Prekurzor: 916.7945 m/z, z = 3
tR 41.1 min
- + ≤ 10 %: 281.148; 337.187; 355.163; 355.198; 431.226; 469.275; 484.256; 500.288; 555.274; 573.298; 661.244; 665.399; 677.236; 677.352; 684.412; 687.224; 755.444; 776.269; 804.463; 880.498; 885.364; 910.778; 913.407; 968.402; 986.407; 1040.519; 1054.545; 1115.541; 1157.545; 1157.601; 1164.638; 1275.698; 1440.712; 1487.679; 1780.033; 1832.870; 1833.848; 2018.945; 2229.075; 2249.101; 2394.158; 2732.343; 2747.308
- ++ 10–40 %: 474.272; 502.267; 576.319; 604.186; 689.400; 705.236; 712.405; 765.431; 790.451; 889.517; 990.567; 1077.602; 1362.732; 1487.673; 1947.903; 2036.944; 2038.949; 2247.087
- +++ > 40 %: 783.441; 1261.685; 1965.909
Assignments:
y_5	576.319
y_6	689.400
y_7	790.451
y_8	889.517
y_9	990.567
y_10	1077.602
y_11	1164.638
y_12	1261.685
y_13	1362.732
y_18	1965.909
y_19	2036.944
y_21	2247.087
y_22	2394.158
b_4	355.198
b_5	502.267
b_7	712.405
b_8	783.441
b_9	880.498
b_10	1054.545
b_14	1487.673
y_18-H2O	1947.903
y_19-H2O	2018.945
y_21-H2O	2229.075
y_21-NH3 2+	1115.541
b_4-H2O	337.187
b_5-H2O	484.256
b_8-H2O	765.431
a_5	474.272
a_7	684.412
a_8	755.444
precursor-H2O 3+	910.778
internal PC[+71.0371]C[+57.0215]GD	604.186
internal PC[+71.0371]C[+57.0215]GDT	705.236
Best candidate: APSVFPLAPC[+71.0371]C[+57.0215]GDTPSSTVTLGC[+57.0215]LVK (0.90)
Precursor mass error: +10.3 ppm
Backbone bonds with an ion: 15 of 25
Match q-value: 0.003
Precursor neutral mass: 2747.362 Da
Residues the ladder does not order: A1-V4, P6-L7, C11-D13, G22-K26

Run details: The sample comes from Mus musculus. Cell lysis, YBX1 immunoprecipitation, SDS-PAGE, in-gel reduction (DTT), alkylation (iodoacetamide) and trypsin digestion, peptide extraction with acetonitrile/formic acid; LC-MS/MS on Q Exactive HF. Conditions of this sample: material: bone marrow myeloma cells; treatment: immunoprecipitation with anti-YBX1 antibody; extract: YBX1 immunoprecipitate, in-gel trypsin digest. Enzymatic digestion was performed using trypsin. For these measurements the instrument was Q Exactive HF and fragmentation was done by CID.